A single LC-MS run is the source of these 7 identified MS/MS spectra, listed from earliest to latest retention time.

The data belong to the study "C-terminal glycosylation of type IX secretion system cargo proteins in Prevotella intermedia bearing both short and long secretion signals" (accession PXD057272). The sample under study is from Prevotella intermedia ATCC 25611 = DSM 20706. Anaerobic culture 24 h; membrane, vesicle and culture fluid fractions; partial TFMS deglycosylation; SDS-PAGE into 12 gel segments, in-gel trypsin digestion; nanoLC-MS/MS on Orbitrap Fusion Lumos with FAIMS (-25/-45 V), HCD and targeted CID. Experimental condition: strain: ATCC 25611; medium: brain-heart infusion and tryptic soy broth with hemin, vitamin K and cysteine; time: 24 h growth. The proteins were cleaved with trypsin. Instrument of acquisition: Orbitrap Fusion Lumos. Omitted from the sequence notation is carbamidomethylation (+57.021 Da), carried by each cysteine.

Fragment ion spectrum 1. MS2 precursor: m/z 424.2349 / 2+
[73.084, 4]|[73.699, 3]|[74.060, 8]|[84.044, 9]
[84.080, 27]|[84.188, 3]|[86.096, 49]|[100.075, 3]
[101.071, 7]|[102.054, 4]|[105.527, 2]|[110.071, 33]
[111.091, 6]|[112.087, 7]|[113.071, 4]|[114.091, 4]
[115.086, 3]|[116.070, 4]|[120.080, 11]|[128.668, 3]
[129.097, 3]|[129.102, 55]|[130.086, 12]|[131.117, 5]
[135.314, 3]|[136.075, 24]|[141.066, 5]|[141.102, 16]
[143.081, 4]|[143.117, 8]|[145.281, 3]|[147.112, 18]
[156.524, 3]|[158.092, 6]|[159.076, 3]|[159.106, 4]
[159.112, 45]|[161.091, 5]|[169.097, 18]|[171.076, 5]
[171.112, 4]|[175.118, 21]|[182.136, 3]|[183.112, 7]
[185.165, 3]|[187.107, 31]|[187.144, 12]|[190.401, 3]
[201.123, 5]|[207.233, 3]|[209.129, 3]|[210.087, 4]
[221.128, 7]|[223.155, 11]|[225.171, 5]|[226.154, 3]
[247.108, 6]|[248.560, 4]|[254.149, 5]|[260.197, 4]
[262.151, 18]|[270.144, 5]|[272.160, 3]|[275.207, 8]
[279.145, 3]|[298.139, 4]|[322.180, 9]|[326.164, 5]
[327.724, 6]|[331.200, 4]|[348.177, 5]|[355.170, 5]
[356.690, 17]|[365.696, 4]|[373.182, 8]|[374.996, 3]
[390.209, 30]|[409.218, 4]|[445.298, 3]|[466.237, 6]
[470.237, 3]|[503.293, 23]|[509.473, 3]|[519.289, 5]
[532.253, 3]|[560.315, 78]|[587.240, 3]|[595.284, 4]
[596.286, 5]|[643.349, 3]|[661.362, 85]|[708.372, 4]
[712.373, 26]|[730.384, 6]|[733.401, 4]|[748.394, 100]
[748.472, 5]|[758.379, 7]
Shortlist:
#1 VSTGLQSR [0.99]
Matched intensity: 55%
Fragment matches: 74.060 -> T immonium, 84.044 -> Q-NH3 immonium, 86.096 -> L/I immonium, 101.071 -> Q immonium, 112.087 -> R-NH3 immonium, 141.066 -> int TG-H2O, 143.117 -> int GL-CO, 158.092 -> y1-NH3, 159.076 -> int TG, 159.112 -> a2, 169.097 -> b2-H2O, 171.112 -> int GL, 175.118 -> y1, 187.107 -> b2, 254.149 -> int TGL-H2O, 262.151 -> y2, 270.144 -> b3-H2O, 272.160 -> int TGL, 322.180 -> y6-H2O++, 365.696 -> y7-H2O++, 373.182 -> y3-NH3, 390.209 -> y3, 503.293 -> y4, 560.315 -> y5, 643.349 -> y6-H2O, 661.362 -> y6, 730.384 -> y7-H2O, 748.394 -> y7

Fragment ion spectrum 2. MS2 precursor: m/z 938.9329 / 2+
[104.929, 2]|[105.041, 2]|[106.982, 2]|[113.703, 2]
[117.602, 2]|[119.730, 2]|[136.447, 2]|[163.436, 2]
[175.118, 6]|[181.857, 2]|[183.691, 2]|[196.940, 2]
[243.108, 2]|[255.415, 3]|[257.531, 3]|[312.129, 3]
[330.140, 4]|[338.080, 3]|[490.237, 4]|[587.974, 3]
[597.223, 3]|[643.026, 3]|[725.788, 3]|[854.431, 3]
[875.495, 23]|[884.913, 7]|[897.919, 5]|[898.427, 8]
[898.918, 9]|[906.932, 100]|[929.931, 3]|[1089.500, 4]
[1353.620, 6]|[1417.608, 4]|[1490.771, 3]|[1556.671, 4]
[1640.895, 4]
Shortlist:
#1 AGNSITYTM[Oxidation]SNFNRER [0.90]
Matched intensity: 52%
Fragment matches: 175.118 -> y1, 243.108 -> b3, 312.129 -> b4-H2O, 330.140 -> b4, 906.932 -> p-CH4SO++, 929.931 -> p-H2O++, 1417.608 -> b13, 1556.671 -> b14-NH3

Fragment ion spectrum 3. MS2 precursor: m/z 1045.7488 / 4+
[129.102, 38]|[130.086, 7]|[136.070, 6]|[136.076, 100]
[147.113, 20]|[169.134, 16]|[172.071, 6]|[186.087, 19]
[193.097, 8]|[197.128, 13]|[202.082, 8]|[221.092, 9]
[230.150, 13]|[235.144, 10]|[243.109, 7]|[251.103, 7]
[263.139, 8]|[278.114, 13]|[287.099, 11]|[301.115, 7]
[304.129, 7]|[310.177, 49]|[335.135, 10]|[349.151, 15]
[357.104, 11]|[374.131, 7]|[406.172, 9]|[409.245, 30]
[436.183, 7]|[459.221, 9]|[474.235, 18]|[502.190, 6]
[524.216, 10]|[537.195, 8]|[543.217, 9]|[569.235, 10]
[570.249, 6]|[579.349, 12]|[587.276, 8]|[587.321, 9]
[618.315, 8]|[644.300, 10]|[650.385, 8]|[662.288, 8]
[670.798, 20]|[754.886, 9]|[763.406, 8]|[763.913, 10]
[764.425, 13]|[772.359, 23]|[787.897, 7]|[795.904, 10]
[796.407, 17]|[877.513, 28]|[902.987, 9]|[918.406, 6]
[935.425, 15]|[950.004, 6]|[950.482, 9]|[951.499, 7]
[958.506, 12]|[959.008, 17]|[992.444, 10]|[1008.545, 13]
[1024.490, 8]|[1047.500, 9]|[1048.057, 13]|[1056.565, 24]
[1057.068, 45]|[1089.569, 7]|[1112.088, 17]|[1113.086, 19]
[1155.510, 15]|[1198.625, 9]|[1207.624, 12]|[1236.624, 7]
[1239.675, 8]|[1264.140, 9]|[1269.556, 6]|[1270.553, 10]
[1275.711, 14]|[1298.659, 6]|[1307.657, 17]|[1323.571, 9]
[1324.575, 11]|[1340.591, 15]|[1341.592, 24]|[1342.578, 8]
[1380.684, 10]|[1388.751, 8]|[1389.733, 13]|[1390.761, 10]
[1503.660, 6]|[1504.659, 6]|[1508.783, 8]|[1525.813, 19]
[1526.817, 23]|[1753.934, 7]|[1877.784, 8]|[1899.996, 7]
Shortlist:
#1 TKNDGAGQYGYNAYSNGDQPVYNIHNSM[Oxidation]VQLNAGIVYK [0.90]
Matched intensity: 53%
Fragment matches: 129.102 -> y1-H2O, 130.086 -> y1-NH3, 136.076 -> Y immonium, 147.113 -> y1, 186.087 -> int GAG, 230.150 -> b2, 243.109 -> int NAG, 287.099 -> int NDG, 301.115 -> int GDQ, 310.177 -> y2, 335.135 -> int GYN, 349.151 -> int GQY, 374.131 -> int SNGD, 406.172 -> int GQYG, 409.245 -> y3, 436.183 -> int NAYS, 459.221 -> b4, 474.235 -> int PVYN, 570.249 -> b6-NH3, 579.349 -> y5, 587.276 -> b6, 587.321 -> int PVYNI, 644.300 -> b7, 650.385 -> y6, 662.288 -> b13-NH3++, 670.798 -> b13++, 764.425 -> y7, 772.359 -> b8, 877.513 -> y8, 918.406 -> b9-NH3, 935.425 -> b9, 992.444 -> b10, 1155.510 -> b11, 1269.556 -> b12, 1323.571 -> b13-NH3, 1324.575 -> b13-NH3 isotope, 1340.591 -> b13, 1341.592 -> b13 isotope, 1388.751 -> y13-CH4SO, 1503.660 -> b14, 1504.659 -> b14 isotope, 1525.813 -> y14-CH4SO, 1526.817 -> y14-CH4SO isotope

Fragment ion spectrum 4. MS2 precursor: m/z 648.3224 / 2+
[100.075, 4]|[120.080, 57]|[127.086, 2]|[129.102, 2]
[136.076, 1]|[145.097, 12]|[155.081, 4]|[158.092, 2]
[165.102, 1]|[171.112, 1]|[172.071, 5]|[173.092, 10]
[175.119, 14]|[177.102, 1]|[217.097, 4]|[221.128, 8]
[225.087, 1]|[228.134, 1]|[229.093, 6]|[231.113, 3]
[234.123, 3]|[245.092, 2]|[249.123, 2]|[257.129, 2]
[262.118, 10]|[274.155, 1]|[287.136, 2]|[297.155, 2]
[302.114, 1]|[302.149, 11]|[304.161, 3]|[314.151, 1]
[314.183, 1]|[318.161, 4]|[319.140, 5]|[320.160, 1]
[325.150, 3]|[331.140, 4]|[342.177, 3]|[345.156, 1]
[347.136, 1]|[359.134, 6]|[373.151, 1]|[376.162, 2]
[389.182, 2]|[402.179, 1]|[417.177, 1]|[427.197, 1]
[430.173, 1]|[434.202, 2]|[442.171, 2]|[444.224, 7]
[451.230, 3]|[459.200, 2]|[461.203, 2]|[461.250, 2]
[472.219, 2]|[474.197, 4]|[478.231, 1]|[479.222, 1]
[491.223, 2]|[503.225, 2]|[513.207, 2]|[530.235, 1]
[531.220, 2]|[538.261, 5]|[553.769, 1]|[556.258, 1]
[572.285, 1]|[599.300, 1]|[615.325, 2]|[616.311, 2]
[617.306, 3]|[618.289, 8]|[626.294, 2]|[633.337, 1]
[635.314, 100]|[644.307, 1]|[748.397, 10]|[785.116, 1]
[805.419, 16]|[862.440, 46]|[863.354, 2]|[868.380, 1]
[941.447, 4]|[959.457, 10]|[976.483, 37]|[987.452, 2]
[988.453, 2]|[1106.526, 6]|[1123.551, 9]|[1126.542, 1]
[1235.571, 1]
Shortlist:
#1 ATFNGGLPSFER [0.99]
Matched intensity: 82%
Fragment matches: 120.080 -> F immonium, 145.097 -> a2, 155.081 -> b2-H2O, 158.092 -> y1-NH3, 171.112 -> int GL, 172.071 -> int NG, 173.092 -> b2, 175.119 -> y1, 221.128 -> int TF-CO, 228.134 -> int GGL, 229.093 -> int NGG, 231.113 -> int TF-H2O, 234.123 -> int FN-CO, 249.123 -> int TF, 262.118 -> int FN, 287.136 -> y2-NH3, 302.149 -> b3-H2O, 304.161 -> y2, 319.140 -> int FNG, 320.160 -> b3, 342.177 -> int NGGL, 376.162 -> int FNGG, 417.177 -> b4-NH3, 434.202 -> b4, 451.230 -> y3, 461.203 -> int PSFE, 474.197 -> b5-NH3, 491.223 -> b5, 530.235 -> b6-H2O, 531.220 -> b6-NH3, 538.261 -> y4, 553.769 -> y10-NH3++, 617.306 -> y5-H2O, 618.289 -> y5-NH3, 635.314 -> y5, 644.307 -> b7-NH3, 748.397 -> y6, 805.419 -> y7, 862.440 -> y8, 959.457 -> y9-NH3, 976.483 -> y9, 1106.526 -> y10-NH3, 1123.551 -> y10

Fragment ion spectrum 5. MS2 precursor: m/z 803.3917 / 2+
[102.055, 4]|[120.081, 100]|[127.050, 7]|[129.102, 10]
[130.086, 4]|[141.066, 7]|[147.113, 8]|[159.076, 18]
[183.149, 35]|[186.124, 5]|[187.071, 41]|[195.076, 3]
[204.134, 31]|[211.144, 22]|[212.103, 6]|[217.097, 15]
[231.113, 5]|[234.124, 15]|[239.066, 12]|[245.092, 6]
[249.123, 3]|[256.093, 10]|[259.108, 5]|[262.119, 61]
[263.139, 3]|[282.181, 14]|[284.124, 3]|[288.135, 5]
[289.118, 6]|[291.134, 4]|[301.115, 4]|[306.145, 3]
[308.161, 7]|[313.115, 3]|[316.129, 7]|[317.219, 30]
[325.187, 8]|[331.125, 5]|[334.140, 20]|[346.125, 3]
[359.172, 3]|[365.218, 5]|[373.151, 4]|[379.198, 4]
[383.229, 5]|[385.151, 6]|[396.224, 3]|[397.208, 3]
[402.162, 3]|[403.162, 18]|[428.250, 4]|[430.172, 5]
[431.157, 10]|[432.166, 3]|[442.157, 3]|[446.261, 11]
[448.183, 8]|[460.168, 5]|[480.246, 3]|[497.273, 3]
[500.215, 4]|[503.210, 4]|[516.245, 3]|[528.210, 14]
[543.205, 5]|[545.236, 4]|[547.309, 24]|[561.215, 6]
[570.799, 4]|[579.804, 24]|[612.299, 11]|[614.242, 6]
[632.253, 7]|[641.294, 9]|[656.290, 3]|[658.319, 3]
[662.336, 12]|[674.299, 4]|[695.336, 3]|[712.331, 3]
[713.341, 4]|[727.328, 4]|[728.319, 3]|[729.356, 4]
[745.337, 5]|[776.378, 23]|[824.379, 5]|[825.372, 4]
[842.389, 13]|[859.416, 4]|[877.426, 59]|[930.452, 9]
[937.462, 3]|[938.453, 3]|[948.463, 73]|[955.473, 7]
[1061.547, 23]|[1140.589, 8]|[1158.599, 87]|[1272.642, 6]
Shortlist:
#1 GEFNPLATNDTELGK [0.99]
Matched intensity: 78%
Fragment matches: 102.055 -> E immonium, 120.081 -> F immonium, 129.102 -> y1-H2O, 130.086 -> y1-NH3, 147.113 -> y1, 159.076 -> a2, 183.149 -> int PL-CO, 186.124 -> y2-H2O, 187.071 -> b2, 204.134 -> y2, 211.144 -> int PL, 212.103 -> int NP, 234.124 -> int FN-CO, 262.119 -> int FN, 282.181 -> int PLA, 306.145 -> a3, 313.115 -> int TND-H2O, 316.129 -> b3-H2O, 317.219 -> y3, 325.187 -> int NPL, 331.125 -> int TND, 334.140 -> b3, 346.125 -> int DTE, 359.172 -> int FNP, 383.229 -> int PLAT, 396.224 -> int NPLA, 402.162 -> int ATND, 428.250 -> y4-H2O, 430.172 -> b4-H2O, 431.157 -> b4-NH3, 446.261 -> y4, 448.183 -> b4, 460.168 -> int NDTE, 497.273 -> int PLATN, 528.210 -> b5-NH3, 545.236 -> b5, 547.309 -> y5, 570.799 -> y11-H2O++, 579.804 -> y11++, 612.299 -> int PLATND, 641.294 -> b6-NH3, 658.319 -> b6, 662.336 -> y6, 712.331 -> b7-NH3, 729.356 -> b7, 776.378 -> y7, 859.416 -> y8-H2O, 877.426 -> y8, 930.452 -> y9-H2O, 948.463 -> y9, 1061.547 -> y10, 1140.589 -> y11-H2O, 1158.599 -> y11, 1272.642 -> y12

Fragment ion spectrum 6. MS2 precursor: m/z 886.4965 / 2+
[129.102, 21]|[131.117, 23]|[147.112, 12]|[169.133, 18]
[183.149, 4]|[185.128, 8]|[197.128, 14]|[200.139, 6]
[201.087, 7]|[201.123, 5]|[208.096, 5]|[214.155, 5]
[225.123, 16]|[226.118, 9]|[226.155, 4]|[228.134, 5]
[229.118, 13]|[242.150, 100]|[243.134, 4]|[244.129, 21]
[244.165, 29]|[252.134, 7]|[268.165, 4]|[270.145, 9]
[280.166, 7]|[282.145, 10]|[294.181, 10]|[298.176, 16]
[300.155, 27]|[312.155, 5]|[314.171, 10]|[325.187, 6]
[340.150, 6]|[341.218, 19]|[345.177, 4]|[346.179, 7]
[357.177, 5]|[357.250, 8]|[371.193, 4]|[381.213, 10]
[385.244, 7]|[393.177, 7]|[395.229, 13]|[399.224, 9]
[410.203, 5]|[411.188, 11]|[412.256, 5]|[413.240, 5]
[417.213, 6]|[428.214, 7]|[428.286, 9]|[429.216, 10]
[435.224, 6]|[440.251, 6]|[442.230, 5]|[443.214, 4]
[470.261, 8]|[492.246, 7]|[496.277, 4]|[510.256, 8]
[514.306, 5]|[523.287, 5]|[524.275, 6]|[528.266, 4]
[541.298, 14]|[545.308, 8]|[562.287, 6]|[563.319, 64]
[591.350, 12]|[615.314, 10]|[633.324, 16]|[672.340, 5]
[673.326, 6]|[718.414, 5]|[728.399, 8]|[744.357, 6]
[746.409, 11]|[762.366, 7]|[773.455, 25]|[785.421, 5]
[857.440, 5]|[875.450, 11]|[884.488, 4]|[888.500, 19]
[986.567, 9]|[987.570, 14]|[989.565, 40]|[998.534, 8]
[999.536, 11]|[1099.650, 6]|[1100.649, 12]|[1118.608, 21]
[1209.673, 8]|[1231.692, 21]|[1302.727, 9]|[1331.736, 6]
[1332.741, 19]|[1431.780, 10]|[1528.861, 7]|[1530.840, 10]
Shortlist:
#1 LQVEAIEPTTVYALPK [0.99]
Matched intensity: 45%
Fragment matches: 129.102 -> y1-H2O, 147.112 -> y1, 214.155 -> a2, 225.123 -> b2-NH3, 226.155 -> y2-H2O, 242.150 -> b2, 244.165 -> y2, 282.145 -> int VEA-H2O, 300.155 -> int VEA, 314.171 -> int EAI, 341.218 -> b3, 357.177 -> int QVE, 357.250 -> y3, 399.224 -> int PTTV, 413.240 -> int VEAI, 428.214 -> int QVEA, 428.286 -> y4, 435.224 -> int TVYA, 443.214 -> int EAIE, 470.261 -> b4, 523.287 -> b5-H2O, 524.275 -> b5-NH3, 541.298 -> b5, 562.287 -> int PTTVY, 591.350 -> y5, 633.324 -> int PTTVYA, 773.455 -> y7-H2O, 989.565 -> y9, 1118.608 -> y10, 1231.692 -> y11, 1302.727 -> y12, 1431.780 -> y13, 1530.840 -> y14
Probable co-eluting peptide: KDPVTMLVNPLPATFK (2+), giving 244.129 -> b2, 294.181 -> y2, 395.229 -> y3, 440.251 -> b4, 563.319 -> y5, 672.340 -> b6, 785.421 -> b7, 884.488 -> b8, 986.567 -> y9, 998.534 -> b9, 1099.650 -> y10, 1331.736 -> y12

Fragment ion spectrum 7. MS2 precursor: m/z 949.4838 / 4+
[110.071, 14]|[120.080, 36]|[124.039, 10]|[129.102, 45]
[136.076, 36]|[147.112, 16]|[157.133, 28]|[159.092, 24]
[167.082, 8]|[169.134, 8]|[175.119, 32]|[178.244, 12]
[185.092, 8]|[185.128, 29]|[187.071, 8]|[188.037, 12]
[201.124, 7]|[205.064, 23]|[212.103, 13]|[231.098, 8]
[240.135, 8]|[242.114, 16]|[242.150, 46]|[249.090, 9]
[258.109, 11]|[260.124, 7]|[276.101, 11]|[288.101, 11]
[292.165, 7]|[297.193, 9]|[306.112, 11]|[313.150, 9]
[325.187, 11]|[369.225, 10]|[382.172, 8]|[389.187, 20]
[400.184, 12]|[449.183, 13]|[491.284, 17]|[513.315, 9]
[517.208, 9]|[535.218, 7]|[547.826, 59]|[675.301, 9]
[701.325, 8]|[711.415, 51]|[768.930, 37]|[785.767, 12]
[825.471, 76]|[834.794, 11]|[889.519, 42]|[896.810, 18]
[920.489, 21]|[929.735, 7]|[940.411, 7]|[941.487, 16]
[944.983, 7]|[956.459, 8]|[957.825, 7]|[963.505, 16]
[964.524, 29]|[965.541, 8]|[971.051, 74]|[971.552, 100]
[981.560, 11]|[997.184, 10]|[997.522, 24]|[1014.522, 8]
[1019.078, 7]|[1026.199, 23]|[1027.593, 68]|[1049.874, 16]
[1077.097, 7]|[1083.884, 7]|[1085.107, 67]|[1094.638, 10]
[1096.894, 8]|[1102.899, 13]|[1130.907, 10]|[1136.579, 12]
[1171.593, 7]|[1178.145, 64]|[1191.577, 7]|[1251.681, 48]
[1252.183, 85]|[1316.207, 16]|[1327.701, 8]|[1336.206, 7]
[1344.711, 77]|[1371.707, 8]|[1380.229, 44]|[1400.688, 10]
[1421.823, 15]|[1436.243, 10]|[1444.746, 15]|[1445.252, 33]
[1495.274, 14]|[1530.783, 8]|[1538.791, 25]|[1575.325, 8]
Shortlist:
#1 LAGM[Oxidation]TGTASTEAGEFWDIYKLDVVEIPTNRPIQR [0.99]
Matched intensity: 80%
Fragment matches: 120.080 -> F immonium, 136.076 -> Y immonium, 157.133 -> a2, 159.092 -> W immonium, 175.119 -> y1, 185.128 -> b2, 187.071 -> int GE, 205.064 -> int GM[Oxidation], 231.098 -> int TE, 242.114 -> int TGT-H2O, 242.150 -> b3, 249.090 -> int M[Oxidation]T, 258.109 -> int EAG, 260.124 -> int TGT, 276.101 -> int AGM[Oxidation], 288.101 -> int GM[Oxidation]T-H2O, 292.165 -> int YK, 306.112 -> int GM[Oxidation]T, 313.150 -> int PTN, 325.187 -> b4-CH4SO, 389.187 -> b4, 449.183 -> int FWD, 491.284 -> y8++, 513.315 -> y4, 547.826 -> y9++, 701.325 -> b8-H2O, 711.415 -> y12++, 768.930 -> y13++, 785.767 -> y19+++, 825.471 -> y14++, 834.794 -> y20+++, 889.519 -> y15++, 896.810 -> y22+++, 920.489 -> y23+++, 944.983 -> p-H2O++++, 963.505 -> y24+++, 971.051 -> y16++, 971.552 -> y16++ isotope, 981.560 -> y8, 997.184 -> y25+++, 997.522 -> y25+++ isotope, 1019.078 -> y17-NH3++, 1026.199 -> y26+++, 1027.593 -> y17++, 1049.874 -> y27+++, 1085.107 -> y18++, 1094.638 -> y9, 1178.145 -> y19++, 1251.681 -> y20++, 1252.183 -> y20++ isotope, 1316.207 -> y21++, 1336.206 -> y22-NH3++, 1344.711 -> y22++, 1371.707 -> y23-NH3++, 1380.229 -> y23++, 1421.823 -> y12, 1436.243 -> y24-NH3++, 1444.746 -> y24++, 1445.252 -> y24++ isotope, 1495.274 -> y25++, 1538.791 -> y26++